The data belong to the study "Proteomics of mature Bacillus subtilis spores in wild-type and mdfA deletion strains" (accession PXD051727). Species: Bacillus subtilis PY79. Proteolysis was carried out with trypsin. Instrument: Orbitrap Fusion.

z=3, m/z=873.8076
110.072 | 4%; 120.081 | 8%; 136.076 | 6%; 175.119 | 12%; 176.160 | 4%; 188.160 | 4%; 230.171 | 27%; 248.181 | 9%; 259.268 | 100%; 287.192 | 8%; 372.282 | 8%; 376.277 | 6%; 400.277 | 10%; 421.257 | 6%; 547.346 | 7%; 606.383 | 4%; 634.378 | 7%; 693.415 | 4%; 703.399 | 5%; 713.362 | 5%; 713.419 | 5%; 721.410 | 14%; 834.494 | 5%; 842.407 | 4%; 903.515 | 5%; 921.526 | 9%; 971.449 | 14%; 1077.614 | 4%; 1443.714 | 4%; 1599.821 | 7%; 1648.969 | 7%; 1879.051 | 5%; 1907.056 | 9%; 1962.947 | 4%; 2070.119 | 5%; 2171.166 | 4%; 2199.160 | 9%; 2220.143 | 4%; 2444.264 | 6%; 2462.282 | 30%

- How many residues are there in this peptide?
  Residues: 19.

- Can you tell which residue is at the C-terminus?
  The residue is arginine (R).

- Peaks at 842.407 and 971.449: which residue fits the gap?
  That is a gap of 129.042, so it matches glutamate (E) (residue mass 129.043).

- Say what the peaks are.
  175.119 [y1], 421.257 [y3], 713.362 [y5], 842.407 [y6], 971.449 [y7], 1599.821 [y11], 2220.143 [y17], 287.192 [b1], 400.277 [b2], 547.346 [b3], 634.378 [b4], 721.410 [b5], 834.494 [b6], 921.526 [b7], 1077.614 [b9], 1648.969 [b12], 1907.056 [b14], 2070.119 [b15], 2199.160 [b16], 703.399 [b5-H2O], 903.515 [b7-H2O], 372.282 [a2], 606.383 [a4], 693.415 [a5], 1879.051 [a14], 2171.166 [a16], 120.081 [immonium F], 136.076 [immonium Y], 230.171 [tag ion]

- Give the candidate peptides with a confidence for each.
  (+229.16)-GLFSSISVGVK(+229.16)DEEYEFVR [confident]